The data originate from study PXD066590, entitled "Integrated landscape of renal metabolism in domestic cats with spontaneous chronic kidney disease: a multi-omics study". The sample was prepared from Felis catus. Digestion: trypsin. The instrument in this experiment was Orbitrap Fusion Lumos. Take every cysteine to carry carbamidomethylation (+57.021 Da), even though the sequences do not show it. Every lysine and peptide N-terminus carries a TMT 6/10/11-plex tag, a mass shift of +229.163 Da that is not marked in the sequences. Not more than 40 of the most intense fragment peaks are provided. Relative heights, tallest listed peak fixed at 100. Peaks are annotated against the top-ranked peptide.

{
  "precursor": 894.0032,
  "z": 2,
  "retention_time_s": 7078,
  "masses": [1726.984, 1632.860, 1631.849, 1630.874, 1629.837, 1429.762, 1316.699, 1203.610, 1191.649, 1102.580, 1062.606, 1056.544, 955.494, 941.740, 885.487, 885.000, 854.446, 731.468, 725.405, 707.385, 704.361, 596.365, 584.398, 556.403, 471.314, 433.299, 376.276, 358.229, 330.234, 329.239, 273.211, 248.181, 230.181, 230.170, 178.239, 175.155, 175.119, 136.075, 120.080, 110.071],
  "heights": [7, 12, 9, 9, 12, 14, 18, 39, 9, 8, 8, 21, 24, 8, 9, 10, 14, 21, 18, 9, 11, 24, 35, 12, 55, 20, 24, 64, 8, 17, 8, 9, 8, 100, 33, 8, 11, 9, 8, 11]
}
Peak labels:
376.276 y1 +K
433.299 y2 +G
596.365 y3 +Y
725.405 y4 +E
854.446 y5 +E
955.494 y6 +T
1056.544 y7 +T
1203.610 y8 +F
1316.699 y9 +I
358.229 b1 +Q
471.314 b2 +L
584.398 b3 +I
731.468 b4 +F
1062.606 b7 +TTE
1191.649 b8 +E
330.234 a1
556.403 a3
885.000 p-H2O(2+)
885.487 p-NH3(2+)
120.080 imm(F)
136.075 imm(Y)
230.170 tag ion
Candidate sequences:
- QLIFTTEEYGK (99%)
Molecular formula: C77[13C]8H133N15[15N]2O24; Precursor error: +0.0 ppm; Intensity explained: 73%; Cleavages seen: 10 of 10; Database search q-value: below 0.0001; Protein: Translin associated factor X (TSNAX, A0ABI7XEE0); Protein's organism: Felis catus; Residues whose order the peaks leave open: none